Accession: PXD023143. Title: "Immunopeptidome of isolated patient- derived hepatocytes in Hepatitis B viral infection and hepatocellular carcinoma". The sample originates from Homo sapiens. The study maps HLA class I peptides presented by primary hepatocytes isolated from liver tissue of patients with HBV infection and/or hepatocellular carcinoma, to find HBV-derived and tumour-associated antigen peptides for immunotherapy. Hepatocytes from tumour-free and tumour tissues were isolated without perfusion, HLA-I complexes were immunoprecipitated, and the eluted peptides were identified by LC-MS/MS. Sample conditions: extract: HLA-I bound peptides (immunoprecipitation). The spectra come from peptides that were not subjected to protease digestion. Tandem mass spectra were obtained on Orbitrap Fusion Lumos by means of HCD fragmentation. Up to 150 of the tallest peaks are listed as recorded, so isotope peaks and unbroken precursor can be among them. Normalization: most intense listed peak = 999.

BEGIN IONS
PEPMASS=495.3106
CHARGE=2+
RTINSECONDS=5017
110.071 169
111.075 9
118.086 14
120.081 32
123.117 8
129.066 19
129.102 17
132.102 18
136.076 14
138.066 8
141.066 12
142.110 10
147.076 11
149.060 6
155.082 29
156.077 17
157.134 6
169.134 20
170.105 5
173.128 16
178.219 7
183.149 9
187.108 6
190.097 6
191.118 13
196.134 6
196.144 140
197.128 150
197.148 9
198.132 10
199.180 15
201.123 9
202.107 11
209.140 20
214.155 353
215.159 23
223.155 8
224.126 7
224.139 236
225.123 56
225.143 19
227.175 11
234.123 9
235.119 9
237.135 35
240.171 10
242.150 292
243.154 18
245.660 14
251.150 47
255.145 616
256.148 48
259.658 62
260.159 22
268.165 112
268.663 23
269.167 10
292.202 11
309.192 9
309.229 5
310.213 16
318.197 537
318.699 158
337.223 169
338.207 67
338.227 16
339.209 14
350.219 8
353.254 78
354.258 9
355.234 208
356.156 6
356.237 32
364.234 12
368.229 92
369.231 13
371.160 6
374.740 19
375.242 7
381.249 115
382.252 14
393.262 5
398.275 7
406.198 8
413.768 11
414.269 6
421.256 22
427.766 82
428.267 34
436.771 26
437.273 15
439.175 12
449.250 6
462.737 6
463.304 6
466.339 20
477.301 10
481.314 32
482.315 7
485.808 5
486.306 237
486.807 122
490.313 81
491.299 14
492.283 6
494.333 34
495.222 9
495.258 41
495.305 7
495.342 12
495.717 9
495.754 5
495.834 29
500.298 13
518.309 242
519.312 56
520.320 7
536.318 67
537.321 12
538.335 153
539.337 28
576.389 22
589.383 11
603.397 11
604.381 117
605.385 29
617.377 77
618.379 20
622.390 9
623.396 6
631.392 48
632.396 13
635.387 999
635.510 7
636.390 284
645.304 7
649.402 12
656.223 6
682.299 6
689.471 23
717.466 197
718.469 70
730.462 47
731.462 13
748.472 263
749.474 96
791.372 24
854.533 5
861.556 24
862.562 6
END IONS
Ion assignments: 118.086 y1 +V; 255.145 y2 +H; 368.229 y3 +I; 481.314 y4 +L; 538.335 y5 +G; 635.387 y6 +P; 318.197 y6++; 748.472 y7 +L; 374.740 y7++; 861.556 y8 +L; 242.150 b2 +QL; 355.234 b3 +L; 622.390 b6 +PGL; 436.771 b8++ +IH; 237.135 y2-H2O; 350.219 y3-H2O; 463.304 y4-H2O; 224.139 b2-H2O; 225.123 b2-NH3; 337.223 b3-H2O; 338.207 b3-NH3; 491.299 b5-H2O; 492.283 b5-NH3; 604.381 b6-H2O; 717.466 b7-H2O; 427.766 b8-H2O++; 214.155 a2; 486.306 parent-H2O++; 155.082 internal-PG; 199.180 internal-LL-CO; 223.155 internal-IH-CO; 227.175 internal-LL; 251.150 internal-IH; 268.165 internal-LPG; 364.234 internal-LIH; 381.249 internal-LLPG; 421.256 internal-GLIH; 518.309 internal-PGLIH; 110.071 imm H; 111.075 imm H isotope; 215.159 a2 isotope; 225.143 b2-H2O isotope; 243.154 b2 isotope; 256.148 y2 isotope; 269.167 internal-LPG isotope; 318.699 y6++ isotope; 338.227 b3-H2O isotope; 339.209 b3-NH3 isotope; 356.237 b3 isotope; 369.231 y3 isotope; 375.242 y7++ isotope; 382.252 internal-LLPG isotope; 428.267 b8-H2O++ isotope; 437.273 b8++ isotope; 482.315 y4 isotope; 486.807 parent-H2O++ isotope; 519.312 internal-PGLIH isotope; 539.337 y5 isotope; 605.385 b6-H2O isotope; 623.396 b6 isotope; 636.390 y6 isotope; 718.469 b7-H2O isotope; 749.474 y7 isotope; 862.562 y8 isotope
What it could be:
1) QLLPGLIHV | 0.99
PTMs: none; Matched intensity: 80%; Backbone bonds with an ion: 8 of 8; Precursor neutral mass: 988.607 Da; Order not shown by the fragments: none